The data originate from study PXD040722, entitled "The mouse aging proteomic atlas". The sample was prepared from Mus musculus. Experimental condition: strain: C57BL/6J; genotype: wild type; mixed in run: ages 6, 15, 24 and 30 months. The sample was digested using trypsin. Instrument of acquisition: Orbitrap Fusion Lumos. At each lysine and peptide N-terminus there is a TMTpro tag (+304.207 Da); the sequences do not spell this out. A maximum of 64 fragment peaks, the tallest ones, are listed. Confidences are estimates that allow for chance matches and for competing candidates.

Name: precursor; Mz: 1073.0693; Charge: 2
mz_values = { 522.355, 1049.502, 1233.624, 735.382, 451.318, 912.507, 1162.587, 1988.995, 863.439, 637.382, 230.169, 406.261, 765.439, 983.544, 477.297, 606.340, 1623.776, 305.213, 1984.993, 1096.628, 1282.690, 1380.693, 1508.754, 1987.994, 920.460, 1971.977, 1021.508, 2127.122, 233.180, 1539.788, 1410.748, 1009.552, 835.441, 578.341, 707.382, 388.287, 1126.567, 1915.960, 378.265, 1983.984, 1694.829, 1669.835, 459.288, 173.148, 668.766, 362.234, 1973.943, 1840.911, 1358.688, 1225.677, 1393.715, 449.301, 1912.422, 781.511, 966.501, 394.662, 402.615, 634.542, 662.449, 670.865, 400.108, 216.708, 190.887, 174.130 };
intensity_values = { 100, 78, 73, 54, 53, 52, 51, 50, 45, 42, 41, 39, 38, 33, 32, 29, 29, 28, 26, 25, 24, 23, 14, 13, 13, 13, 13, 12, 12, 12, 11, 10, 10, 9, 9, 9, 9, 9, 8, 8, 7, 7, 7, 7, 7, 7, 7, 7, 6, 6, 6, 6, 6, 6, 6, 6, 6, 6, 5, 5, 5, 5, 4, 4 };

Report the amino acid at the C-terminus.
That is lysine (K).

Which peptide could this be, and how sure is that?
TAEEQGELAFQDAK
Probability correct: 99%
Could also be: none close

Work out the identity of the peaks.
451.318 y1; 522.355 y2; 637.382 y3; 765.439 y4; 912.507 y5; 983.544 y6; 1096.628 y7; 1225.677 y8; 1282.690 y9; 1410.748 y10; 1539.788 y11; 406.261 b1; 477.297 b2; 606.340 b3; 735.382 b4; 863.439 b5; 920.460 b6; 1049.502 b7; 1162.587 b8; 1233.624 b9; 1380.693 b10; 1508.754 b11; 1623.776 b12; 1393.715 y10-NH3; 459.288 b2-H2O; 378.265 a1; 449.301 a2; 578.341 a3; 707.382 a4; 835.441 a5; 1021.508 a7; 305.213 cleaved tag

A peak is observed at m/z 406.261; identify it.
That peak, m/z 406.261, is b1: the first residue (T), charge 1+.

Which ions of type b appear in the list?
b1, b2, b3, b4, b5, b6, b7, b8, b9, b10, b11 and b12.